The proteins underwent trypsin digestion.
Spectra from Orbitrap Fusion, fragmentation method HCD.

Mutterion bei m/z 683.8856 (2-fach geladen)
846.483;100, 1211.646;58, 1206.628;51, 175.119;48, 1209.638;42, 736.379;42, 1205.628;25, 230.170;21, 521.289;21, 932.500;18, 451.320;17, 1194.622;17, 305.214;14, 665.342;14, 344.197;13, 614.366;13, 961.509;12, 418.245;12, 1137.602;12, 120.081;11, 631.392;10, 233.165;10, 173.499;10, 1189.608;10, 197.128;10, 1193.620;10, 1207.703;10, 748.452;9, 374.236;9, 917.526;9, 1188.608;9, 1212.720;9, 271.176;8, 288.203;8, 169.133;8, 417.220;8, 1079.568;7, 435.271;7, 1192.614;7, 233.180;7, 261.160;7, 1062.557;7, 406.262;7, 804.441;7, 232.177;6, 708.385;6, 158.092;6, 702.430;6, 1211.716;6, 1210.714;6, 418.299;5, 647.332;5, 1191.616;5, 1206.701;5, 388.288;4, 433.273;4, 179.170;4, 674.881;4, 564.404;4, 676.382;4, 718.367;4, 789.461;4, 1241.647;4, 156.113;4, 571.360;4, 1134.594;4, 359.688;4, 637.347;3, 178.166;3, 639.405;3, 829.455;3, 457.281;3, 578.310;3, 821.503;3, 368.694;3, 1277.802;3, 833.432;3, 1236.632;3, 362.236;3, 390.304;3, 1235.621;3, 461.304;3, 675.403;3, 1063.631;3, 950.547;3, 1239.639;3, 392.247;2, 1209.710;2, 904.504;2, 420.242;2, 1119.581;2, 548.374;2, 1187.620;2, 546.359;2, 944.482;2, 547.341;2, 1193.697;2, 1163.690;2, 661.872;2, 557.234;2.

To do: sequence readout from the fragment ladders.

For the precursor at m/z 683.8856 in charge state 2+, the neutral mass is 1365.757 Da.

The y series is read from the C-terminus and starts from water plus a proton (19.018):
y1 175.119: +156.101 = R
y2 288.203: +113.084 = L/I
y3 435.271: +147.068 = F
y5 631.392: +196.121 = a gap consistent with P + V
y6 702.430: +71.038 = A
y7 789.461: +87.031 = S
y8 846.483: +57.022 = G
y9 961.509: +115.026 = D
From the last y ion to the intact peptide (MH+): 405.25 = T with the terminal +304.21

b fragments, read from the N-terminus, starting with one proton (1.007):
b1 406.262: +405.255 = T with the terminal +304.21
b2 521.289: +115.027 = D
b3 578.310: +57.021 = G
b4 665.342: +87.032 = S
b5 736.379: +71.037 = A
b6 833.432: +97.053 = P
b7 932.500: +99.068 = V
b8 1079.568: +147.068 = F
Difference between MH+ less water and the last b ion: 269.19 = a gap consistent with L/I + R

So the match is [TMTpro]-TDGSAPVFIR, and its mass works out to 1365.758 Da. The mass differences alone cannot distinguish L from I.

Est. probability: 99%
Ions assigned: 846.483 [y8], 175.119 [y1], 736.379 [b5], 521.289 [b2], 932.500 [b7], 305.214 [tag ion], 665.342 [b4], 344.197 [int PVF], 614.366 [y5-NH3], 961.509 [y9], 418.245 [y3-NH3], 120.081 [immonium F], 631.392 [y5], 271.176 [y2-NH3], 288.203 [y2], 1079.568 [b8], 435.271 [y3], 406.262 [b1], 708.385 [a5], 158.092 [y1-NH3], 702.430 [y6], 647.332 [b4-H2O], 674.881 [p-H2O(2+)], 718.367 [b5-H2O], 789.461 [y7], 637.347 [a4], 829.455 [y8-NH3], 457.281 [int PVFI], 578.310 [b3], 833.432 [b6], 904.504 [a7], 944.482 [y9-NH3]